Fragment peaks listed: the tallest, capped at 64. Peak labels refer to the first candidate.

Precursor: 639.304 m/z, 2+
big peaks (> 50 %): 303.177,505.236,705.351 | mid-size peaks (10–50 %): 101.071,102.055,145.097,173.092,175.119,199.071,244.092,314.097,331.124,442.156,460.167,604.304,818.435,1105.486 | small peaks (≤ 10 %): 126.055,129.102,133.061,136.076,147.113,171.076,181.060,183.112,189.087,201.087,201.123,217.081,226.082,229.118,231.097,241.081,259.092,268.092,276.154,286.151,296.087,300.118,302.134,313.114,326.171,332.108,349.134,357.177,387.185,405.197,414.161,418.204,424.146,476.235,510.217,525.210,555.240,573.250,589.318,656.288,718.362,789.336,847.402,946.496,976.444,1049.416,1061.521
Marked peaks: 175.12 = y1 +R, 303.18 = y2 +Q, 418.20 = y3 +D, 505.24 = y4 +S, 604.30 = y5 +V, 705.35 = y6 +T, 818.44 = y7 +L, 946.50 = y8 +Q, 1061.52 = y9 +D, 217.08 = b2 +ES, 332.11 = b3 +D, 460.17 = b4 +Q, 573.25 = b5 +L, 286.15 = y2-NH3, 199.07 = b2-H2O, 314.10 = b3-H2O, 442.16 = b4-H2O, 555.24 = b5-H2O, 656.29 = b6-H2O, 102.06 = a1, 189.09 = a2, 183.11 = int TV-H2O, 201.12 = int TV, 244.09 = int DQ, 313.11 = int SDQ-H2O, 331.12 = int SDQ, 357.18 = int DQL, 101.07 = imm. Q
ID: ESDQLTVSDQR (0.99)
Modifications: none
Formula: C50H84N16O23
Calculated monoisotopic mass: 1276.5895 Da
Backbone bonds with an ion: 9 of 10
Protein match: A disintegrin and metalloproteinase with thrombospondin motifs 9 (ADAMTS9, Q9P2N4)
Location: 907-917
Protein's organism: Homo sapiens
Probable co-eluting peptide: TAEEEELAEEK (2+, m/z 639.29): 147.11 = y1, 173.09 = b2, 276.15 = y2, 302.13 = b3, 405.20 = y3, 476.24 = y4, 589.32 = y5, 718.36 = y6, 847.40 = y7, 976.44 = y8, 1105.49 = y9

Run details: Sample origin: Homo sapiens. Sample details: method: strong cation exchange fractionation; extract: strong cation exchange peptide fraction; fraction: SCX fraction 2. Proteins were digested with trypsin. Fragmentation method: HCD.